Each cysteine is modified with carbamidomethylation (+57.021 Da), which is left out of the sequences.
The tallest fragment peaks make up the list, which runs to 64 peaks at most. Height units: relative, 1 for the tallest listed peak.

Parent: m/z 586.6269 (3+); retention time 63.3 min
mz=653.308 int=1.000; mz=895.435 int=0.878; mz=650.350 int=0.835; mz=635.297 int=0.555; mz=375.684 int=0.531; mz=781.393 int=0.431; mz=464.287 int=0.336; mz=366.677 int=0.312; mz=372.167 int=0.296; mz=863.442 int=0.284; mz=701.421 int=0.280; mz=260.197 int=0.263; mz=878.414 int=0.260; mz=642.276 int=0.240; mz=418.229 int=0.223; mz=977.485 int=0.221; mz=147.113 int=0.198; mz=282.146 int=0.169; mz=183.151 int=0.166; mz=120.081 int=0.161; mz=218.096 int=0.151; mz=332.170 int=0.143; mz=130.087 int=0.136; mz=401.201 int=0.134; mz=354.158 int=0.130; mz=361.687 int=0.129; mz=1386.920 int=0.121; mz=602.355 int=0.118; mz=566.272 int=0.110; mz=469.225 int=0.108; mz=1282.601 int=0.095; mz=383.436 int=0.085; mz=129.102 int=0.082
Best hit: SFHPPSPINMGEGFIK, 0.99
Bonds covered: 11 of 15
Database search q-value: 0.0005
Order not fixed by the main ion series: S1-H3, G11-E12, G13-F14
Peaks accounted for: {"120.081": "imm F", "129.102": "y1-H2O", "130.087": "y1-NH3", "147.113": "y1", "260.197": "y2", "282.146": "internal-PPS", "332.170": "internal-HPP", "354.158": "b3-H2O", "366.677": "b7-H2O++", "372.167": "b3", "375.684": "b7++", "464.287": "y4", "469.225": "b4", "566.272": "b5", "635.297": "b6-H2O", "650.350": "y6", "653.308": "b6", "781.393": "y7", "863.442": "b8", "878.414": "y8-NH3", "895.435": "y8", "977.485": "b9"}

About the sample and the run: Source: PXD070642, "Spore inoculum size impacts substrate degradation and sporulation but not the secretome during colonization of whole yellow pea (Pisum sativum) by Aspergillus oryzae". Organisms in this study: Lathyrus oleraceus and Aspergillus oryzae RIB40. The sample: material: aqueous extract of colonized pea; time: 7 days; medium: whole yellow pea (solid-state fermentation). Proteins were proteolysed with trypsin. Instrument of acquisition: Orbitrap Exploris 480.